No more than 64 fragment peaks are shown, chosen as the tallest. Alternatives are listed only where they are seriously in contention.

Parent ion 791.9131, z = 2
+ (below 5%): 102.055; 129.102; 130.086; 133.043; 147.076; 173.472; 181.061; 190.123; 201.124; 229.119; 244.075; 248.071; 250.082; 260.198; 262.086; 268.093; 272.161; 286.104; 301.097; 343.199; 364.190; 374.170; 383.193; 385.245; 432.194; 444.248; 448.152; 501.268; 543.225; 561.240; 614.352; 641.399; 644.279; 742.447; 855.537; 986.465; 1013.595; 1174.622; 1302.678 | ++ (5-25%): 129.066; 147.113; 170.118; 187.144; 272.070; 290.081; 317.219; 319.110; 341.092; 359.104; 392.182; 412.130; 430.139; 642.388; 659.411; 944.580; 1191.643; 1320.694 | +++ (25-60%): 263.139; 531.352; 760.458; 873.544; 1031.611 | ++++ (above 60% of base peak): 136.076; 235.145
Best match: YVEC(cam)SALTQK(hib)GLK
Posterior probability: 0.90
Modifications: carbamidomethylation on C4 and hydroxyisobutyrylation on K10
Formula: C69H115N17O23S
Precursor mass error: +2.8 ppm
Explained intensity: 85%
Backbone bonds with an ion: 11 of 12
Stretches of unproven order: Y1-V2
Interpreted peaks: [(102.055, "imm E"), (129.102, "y1-H2O"), (130.086, "y1-NH3"), (133.043, "imm C(cam)"), (136.076, "imm Y"), (147.113, "y1"), (201.124, "internal VE-CO"), (229.119, "internal VE"), (235.145, "a2"), (248.071, "internal C(cam)S"), (260.198, "y2"), (262.086, "internal EC(cam)-CO"), (263.139, "b2"), (272.070, "internal EC(cam)-H2O"), (272.161, "internal K(hib)G"), (290.081, "internal EC(cam)"), (301.097, "internal C(cam)SA-H2O"), (317.219, "y3"), (319.110, "internal C(cam)SA"), (343.199, "internal QK(hib)"), (364.190, "a3"), (374.170, "b3-H2O"), (385.245, "internal K(hib)GL"), (392.182, "b3"), (432.194, "internal C(cam)SAL"), (444.248, "internal TQK(hib)"), (448.152, "internal EC(cam)SA"), (501.268, "internal TQK(hib)G"), (531.352, "y4"), (642.388, "y5-NH3"), (659.411, "y5"), (742.447, "y6-H2O"), (760.458, "y6"), (855.537, "y7-H2O"), (873.544, "y7"), (944.580, "y8"), (1013.595, "y9-H2O"), (1031.611, "y9"), (1174.622, "y10-NH3"), (1191.643, "y10"), (1302.678, "y11-H2O"), (1320.694, "y11")]

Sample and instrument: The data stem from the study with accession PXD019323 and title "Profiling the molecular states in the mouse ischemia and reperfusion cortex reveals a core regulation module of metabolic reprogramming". Sampled organism(s): Mus musculus. Digestion was done with trypsin. Mass spectrometer Q Exactive Plus, fragmentation HCD.